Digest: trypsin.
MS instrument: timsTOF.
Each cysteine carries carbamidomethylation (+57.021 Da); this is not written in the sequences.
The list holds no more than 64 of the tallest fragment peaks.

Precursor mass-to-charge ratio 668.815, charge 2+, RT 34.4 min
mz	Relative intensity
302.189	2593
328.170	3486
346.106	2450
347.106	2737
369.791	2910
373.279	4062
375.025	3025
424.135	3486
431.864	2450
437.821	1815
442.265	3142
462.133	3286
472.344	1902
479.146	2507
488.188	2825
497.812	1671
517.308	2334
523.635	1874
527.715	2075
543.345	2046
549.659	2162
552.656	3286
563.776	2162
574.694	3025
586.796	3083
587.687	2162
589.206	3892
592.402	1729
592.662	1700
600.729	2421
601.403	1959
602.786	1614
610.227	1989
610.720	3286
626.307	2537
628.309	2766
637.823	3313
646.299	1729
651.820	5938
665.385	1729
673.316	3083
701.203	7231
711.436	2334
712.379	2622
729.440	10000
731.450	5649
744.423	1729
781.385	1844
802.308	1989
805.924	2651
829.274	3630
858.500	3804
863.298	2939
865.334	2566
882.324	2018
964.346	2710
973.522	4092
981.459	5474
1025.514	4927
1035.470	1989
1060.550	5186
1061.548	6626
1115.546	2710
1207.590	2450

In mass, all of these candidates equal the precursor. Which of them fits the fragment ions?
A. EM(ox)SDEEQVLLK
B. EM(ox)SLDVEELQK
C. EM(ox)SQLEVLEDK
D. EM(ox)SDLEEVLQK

EM(ox)SDEEQVLLK, option A. Matches among the b and y ions: 9 for A, 4 for B, 3 for C and 5 for D.

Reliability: 0.99
Annotation: b3-H2O = 346.106; y3 = 373.279; y4 = 472.344; b4 = 479.146; y6-H2O = 711.436; y6 = 729.440; y7 = 858.500; b8 = 964.346; y8 = 973.522; y9 = 1060.550; y9 13C = 1061.548; y10 = 1207.590